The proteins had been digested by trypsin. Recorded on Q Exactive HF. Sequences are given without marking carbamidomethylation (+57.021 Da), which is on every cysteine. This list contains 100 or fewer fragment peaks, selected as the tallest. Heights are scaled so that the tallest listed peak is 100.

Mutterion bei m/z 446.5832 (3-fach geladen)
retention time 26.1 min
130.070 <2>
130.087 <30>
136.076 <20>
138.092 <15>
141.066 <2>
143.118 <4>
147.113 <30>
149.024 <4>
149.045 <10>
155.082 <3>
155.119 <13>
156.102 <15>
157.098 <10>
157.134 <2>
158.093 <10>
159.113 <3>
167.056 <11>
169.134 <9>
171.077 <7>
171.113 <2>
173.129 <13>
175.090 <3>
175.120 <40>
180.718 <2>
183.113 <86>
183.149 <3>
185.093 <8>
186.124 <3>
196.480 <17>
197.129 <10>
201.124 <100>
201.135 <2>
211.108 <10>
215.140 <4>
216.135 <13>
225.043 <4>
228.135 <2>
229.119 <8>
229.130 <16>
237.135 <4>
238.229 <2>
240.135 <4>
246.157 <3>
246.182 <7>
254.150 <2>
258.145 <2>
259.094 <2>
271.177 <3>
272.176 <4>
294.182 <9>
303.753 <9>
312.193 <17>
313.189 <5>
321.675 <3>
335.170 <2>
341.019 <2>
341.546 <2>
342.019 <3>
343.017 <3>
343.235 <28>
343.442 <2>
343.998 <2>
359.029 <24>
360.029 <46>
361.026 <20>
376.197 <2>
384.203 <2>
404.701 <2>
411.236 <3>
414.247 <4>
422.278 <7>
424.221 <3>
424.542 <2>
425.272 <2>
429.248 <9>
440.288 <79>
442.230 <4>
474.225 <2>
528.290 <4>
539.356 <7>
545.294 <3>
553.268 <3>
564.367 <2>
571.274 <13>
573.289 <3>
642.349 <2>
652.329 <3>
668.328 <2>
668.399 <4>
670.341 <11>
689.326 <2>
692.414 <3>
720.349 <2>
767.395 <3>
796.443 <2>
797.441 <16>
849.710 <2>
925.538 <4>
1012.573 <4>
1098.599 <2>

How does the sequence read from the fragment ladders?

Precursor: m/z 446.5832; charge: 3+; neutral mass: 1336.728 Da.

y ions: C-terminus first, starting mass water plus a proton (19.018):
y1 147.113: +128.095 = K
y2 246.182: +99.069 = V
y3 343.235: +97.053 = P
y4 440.288: +97.053 = P
y5 539.356: +99.068 = V
y6 668.399: +129.043 = E
y7 797.441: +129.042 = E
y8 925.538: +128.097 = K
y9 1012.573: +87.035 = S
Gap from the last y ion to MH+: 325.16 = residues not identified by this step

b ions read from the N-terminal end; the starting point is a proton (1.007):
b2 229.119: +228.112 = tentatively D + L/I, or E + V, or M + P, order unknown
b? 670.341: +441.222 = residues not identified by this step

Between the cleavages of b 229.119 and y 1012.573, by the precursor mass: 97.05 = P

These steps get as far as [228.112 Da]PSKEEVPPVK, leaving the gaps open.

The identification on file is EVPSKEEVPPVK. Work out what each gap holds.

EV accounts for the 228.112 gap (calc. 228.111).
Calculated mass 1336.724 Da; observed 1336.728 Da.

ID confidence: near certain
Labelled peaks:
147.113	y1
246.182	y2
343.235	y3
440.288	y4
539.356	y5
668.399	y6
797.441	y7
925.538	y8
1012.573	y9
229.119	b2
670.341	b6
130.087	y1-NH3
422.278	y4-H2O
211.108	b2-H2O
652.329	b6-H2O
201.124	a2
642.349	a6
294.182	int(VPP)
313.189	int(PSK)
442.230	int(PSKE)
571.274	int(PSKEE)